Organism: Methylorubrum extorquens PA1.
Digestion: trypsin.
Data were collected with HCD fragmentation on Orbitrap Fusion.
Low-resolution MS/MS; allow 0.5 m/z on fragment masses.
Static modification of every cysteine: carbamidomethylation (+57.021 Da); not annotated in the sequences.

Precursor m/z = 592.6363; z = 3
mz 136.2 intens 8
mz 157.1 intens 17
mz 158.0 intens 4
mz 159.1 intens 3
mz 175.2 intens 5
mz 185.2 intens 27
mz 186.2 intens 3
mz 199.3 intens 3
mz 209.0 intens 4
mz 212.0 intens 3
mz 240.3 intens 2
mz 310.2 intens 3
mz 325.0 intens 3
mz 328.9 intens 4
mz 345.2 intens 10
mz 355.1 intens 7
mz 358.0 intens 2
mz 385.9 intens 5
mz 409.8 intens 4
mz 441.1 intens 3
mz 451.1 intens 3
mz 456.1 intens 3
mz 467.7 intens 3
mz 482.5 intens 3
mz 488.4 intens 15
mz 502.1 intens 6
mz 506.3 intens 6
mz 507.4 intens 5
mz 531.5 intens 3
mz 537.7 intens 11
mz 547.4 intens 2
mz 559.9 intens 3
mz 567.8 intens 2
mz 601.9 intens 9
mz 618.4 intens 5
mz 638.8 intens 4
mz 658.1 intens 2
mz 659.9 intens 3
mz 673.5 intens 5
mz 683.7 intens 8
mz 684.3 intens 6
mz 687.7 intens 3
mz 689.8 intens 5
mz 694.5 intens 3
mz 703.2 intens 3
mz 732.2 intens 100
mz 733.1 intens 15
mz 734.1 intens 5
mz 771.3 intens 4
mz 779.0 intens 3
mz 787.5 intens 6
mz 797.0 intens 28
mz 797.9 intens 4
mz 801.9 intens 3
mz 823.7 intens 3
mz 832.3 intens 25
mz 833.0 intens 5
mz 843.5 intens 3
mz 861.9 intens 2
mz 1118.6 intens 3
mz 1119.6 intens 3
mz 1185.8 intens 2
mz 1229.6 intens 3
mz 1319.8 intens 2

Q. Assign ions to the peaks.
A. 175.2 y1 +R; 345.2 y3 +AV; 547.4 y5 +SD; 618.4 y6 +A; 537.7 y10++; 601.9 y11++ +E; 732.2 y13++ +PY; 488.4 y13+++; 832.3 y15++ +AE; 185.2 b2 +LA; 1229.6 b11; 157.1 a2 or y1-H2O; 136.2 immonium Y

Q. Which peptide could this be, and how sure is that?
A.
- LAEPYEALRDASDAVR, almost certain

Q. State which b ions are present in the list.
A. b2 and b11.

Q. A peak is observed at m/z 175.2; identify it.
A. The peak at m/z 175.2 is y1: the last residue (R), charge 1+.